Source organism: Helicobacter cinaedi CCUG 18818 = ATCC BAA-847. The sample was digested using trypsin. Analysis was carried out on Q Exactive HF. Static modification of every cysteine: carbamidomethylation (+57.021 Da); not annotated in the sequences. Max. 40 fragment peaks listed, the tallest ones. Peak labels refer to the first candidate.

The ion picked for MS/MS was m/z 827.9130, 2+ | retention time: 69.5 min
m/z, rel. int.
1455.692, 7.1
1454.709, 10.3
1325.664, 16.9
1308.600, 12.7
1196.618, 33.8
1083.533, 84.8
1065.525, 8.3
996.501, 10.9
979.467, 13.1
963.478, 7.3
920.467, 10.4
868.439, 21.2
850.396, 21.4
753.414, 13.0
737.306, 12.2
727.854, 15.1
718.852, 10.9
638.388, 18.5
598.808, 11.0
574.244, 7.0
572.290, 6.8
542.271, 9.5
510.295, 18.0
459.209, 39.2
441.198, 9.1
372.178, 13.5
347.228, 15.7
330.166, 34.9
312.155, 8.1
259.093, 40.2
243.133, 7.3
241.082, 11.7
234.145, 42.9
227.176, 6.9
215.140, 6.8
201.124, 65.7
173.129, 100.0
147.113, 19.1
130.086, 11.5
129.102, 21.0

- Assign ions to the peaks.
  y1 at 147.113; y2 at 234.145; y3 at 347.228; y4 at 510.295; y5 at 638.388; y6 at 753.414; y7 at 868.439; y8 at 996.501; y9 at 1083.533; y9^2 at 542.271; y10 at 1196.618; y10^2 at 598.808; y11 at 1325.664; y12 at 1454.709; y12^2 at 727.854; b2 at 201.124; b3 at 330.166; b4 at 459.209; b5 at 572.290; b11 at 1308.600; y1-H2O at 129.102; y1-NH3 at 130.086; y8-NH3 at 979.467; y9-H2O at 1065.525; y12-H2O^2 at 718.852; b3-H2O at 312.155; b4-H2O at 441.198; a2 at 173.129; internal LE-CO at 215.140; internal EE-H2O at 241.082; internal LE at 243.133; internal EE at 259.093; internal LEE at 372.178

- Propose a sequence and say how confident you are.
  SLEELSQDDKYLSK - 99%

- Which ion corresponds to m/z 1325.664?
  m/z 1325.664 is assigned as y11, that is, the last 11 residues (ELSQDDKYLSK), charge 1+.

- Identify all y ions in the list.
  y1, y2, y3, y4, y5, y6, y7, y8, y9, y10, y11 and y12.